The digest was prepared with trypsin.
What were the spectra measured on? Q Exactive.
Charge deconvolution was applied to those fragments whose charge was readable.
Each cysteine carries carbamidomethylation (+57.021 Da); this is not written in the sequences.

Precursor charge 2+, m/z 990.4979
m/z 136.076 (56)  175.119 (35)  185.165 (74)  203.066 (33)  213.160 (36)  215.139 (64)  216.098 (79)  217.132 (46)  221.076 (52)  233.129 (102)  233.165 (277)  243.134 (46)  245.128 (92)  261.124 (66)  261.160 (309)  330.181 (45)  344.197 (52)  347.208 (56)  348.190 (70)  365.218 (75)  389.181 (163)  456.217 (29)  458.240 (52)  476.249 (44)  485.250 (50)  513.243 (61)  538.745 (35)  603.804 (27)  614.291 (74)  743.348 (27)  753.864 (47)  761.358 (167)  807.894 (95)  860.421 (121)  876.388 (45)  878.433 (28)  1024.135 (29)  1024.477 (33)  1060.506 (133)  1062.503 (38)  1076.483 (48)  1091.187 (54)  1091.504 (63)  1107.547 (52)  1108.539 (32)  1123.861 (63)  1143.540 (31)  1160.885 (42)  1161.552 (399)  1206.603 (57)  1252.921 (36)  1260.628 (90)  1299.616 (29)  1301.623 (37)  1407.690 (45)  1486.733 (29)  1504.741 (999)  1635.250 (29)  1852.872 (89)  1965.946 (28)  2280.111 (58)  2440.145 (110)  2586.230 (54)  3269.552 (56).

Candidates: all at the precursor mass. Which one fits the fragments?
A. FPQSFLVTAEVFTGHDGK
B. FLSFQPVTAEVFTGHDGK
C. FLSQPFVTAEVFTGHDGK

Answer: C
b and y ions matched in the spectrum: 9 for A, 10 for B and 13 for C.

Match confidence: very strong, 99%
Ions assigned:
- y4, 456.217
- y5, 513.243
- y6, 614.291
- y7, 761.358
- y8, 860.421
- y10, 1060.506
- y11, 1161.552
- y12, 1260.628
- y13, 1407.690
- y14, 1504.741
- b2, 261.160
- b3, 348.190
- b4, 476.249
- y7-H2O, 743.348
- y11-H2O, 1143.540
- y14-H2O, 1486.733
- y15-H2O 2+, 807.894
- b3-H2O, 330.181
- b4-H2O, 458.240
- a2, 233.165
- int SQ, 216.098
- int PF-CO, 217.132
- int PF, 245.128
- int PFV, 344.197